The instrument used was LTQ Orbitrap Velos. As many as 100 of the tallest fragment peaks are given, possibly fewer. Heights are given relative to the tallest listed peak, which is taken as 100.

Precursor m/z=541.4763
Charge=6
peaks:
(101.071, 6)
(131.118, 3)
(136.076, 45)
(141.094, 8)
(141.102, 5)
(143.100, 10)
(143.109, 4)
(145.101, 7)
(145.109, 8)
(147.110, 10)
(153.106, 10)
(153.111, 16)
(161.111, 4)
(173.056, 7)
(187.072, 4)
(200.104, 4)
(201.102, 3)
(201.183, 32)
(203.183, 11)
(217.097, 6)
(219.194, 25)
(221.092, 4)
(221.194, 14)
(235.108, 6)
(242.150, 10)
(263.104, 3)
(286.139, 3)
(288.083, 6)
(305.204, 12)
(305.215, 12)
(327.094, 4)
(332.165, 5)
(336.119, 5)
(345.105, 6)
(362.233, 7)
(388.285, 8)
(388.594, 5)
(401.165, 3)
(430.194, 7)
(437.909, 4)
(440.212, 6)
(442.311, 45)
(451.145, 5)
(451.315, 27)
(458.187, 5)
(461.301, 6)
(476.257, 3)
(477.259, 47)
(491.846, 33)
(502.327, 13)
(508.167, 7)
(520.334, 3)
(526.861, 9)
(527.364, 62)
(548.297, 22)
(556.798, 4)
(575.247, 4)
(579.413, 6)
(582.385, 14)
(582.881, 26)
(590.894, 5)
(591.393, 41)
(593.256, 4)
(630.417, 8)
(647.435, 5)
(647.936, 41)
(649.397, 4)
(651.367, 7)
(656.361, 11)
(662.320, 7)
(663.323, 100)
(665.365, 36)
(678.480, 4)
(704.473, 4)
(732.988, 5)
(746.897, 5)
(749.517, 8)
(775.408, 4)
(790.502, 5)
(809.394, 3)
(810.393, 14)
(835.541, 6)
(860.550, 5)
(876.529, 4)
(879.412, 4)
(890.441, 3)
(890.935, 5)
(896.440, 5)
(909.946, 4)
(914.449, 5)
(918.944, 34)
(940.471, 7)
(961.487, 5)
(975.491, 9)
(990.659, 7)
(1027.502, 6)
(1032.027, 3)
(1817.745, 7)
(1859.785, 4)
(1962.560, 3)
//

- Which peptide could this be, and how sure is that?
  (itraq8)-GDADFSK(itraq8)YGDDGILQAVK(itraq8)K(itraq8)
Estimated confidence: 99%

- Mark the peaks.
  451.315 -> y_1, 442.311 -> y_2²⁺, 491.846 -> y_3²⁺, 527.364 -> y_4²⁺, 591.393 -> y_5²⁺, 647.936 -> y_6²⁺, 704.473 -> y_7²⁺, 732.988 -> y_8²⁺, 790.502 -> y_9²⁺, 876.529 -> y_11²⁺, 362.233 -> b_1, 477.259 -> b_2, 548.297 -> b_3, 663.323 -> b_4, 810.393 -> b_5, 665.365 -> b_7²⁺, 746.897 -> b_8²⁺, 775.408 -> b_9²⁺, 890.441 -> b_11²⁺, 918.944 -> b_12²⁺, 975.491 -> b_13²⁺, 1032.027 -> b_14²⁺, 582.881 -> y_5-NH3²⁺, 879.412 -> b_6-H2O, 656.361 -> b_7-H2O²⁺, 909.946 -> b_12-H2O²⁺, 173.056 -> internal GD, 187.072 -> internal DA, 200.104 -> internal QA, 217.097 -> internal FS-H2O, 221.092 -> internal YG, 235.108 -> internal FS, 242.150 -> internal LQ, 263.104 -> internal DF, 286.139 -> internal DGI, 288.083 -> internal GDD, 336.119 -> internal YGD, 345.105 -> internal GDDG, 401.165 -> internal DDGI, 451.145 -> internal YGDD, 502.327 -> internal SK(itraq8)-H2O, 520.334 -> internal SK(itraq8), 101.071 -> imm(Q), 136.076 -> imm(Y), 305.215 -> tag ion, 890.935 -> b_11²⁺+i

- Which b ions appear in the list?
  b1, b2, b3, b4, b5, b7, b8, b9, b11, b12, b13 and b14.